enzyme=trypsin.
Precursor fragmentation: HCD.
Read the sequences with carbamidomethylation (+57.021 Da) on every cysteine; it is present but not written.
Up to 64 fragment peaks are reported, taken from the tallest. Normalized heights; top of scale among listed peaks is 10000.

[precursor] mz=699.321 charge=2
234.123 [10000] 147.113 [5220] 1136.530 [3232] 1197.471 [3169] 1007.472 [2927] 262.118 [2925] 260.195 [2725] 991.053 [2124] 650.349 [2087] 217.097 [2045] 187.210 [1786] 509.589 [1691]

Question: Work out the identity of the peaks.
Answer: y1 = 147.113 | y2 = 260.195 | y5 = 650.349 | y8 = 1007.472 | y9 = 1136.530 | b2 = 262.118 | a2 = 234.123

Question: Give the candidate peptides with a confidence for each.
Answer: NFENNENEFIK (0.99)

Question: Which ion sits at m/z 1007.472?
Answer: mz=1007.472; ion=y8; description=the last 8 residues (NNENEFIK), charge 1+

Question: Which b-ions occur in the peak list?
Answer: b2.

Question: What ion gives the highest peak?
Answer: The peak at m/z 234.123 is assigned to a2, which represents the first 2 residues (NF), charge 1+, minus CO.

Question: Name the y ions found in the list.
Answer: y1, y2, y5, y8 and y9.